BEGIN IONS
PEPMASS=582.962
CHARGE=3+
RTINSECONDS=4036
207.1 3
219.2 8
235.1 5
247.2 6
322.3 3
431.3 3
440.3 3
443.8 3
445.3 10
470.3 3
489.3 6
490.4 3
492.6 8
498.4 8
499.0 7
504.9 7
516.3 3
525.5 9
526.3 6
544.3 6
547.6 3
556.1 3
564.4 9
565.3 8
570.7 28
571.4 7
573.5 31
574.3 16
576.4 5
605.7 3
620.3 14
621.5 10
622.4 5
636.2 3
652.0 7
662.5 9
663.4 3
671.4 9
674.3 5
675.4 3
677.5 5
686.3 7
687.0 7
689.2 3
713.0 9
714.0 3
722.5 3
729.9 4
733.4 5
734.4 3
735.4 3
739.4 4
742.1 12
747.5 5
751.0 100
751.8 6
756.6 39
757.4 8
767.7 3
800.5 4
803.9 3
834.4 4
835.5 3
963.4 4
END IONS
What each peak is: 445.3 -> y(4) | 674.3 -> y(6) | 443.8 -> y(8)^2 | 492.6 -> y(9)^2 | 686.3 -> y(12)^2 | 751.0 -> y(13)^2 | 247.2 -> b(2) | 636.2 -> b(5) | 431.3 -> b(7)^2 | 742.1 -> y(13)-18^2 | 219.2 -> a(2)
Best hit: FVEEMKPVLNDPSNK (prob. 0.99)
Molecular formula: C77H123N19O25S
Intensity explained: 30%
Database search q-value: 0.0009
Measured neutral mass: 1745.864 Da
Order taken from the database: F1-V2, E4-M5, V8-L9, N10-D11, P12-K15

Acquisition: The sample derives from Magallana gigas. Recorded for this sample: material: gill mitochondria; extract: phosphoprotein-enriched mitochondrial proteins. Protease used: trypsin. Fragmentation type: CID. Fragment masses are of low resolution, good to about 0.5 m/z.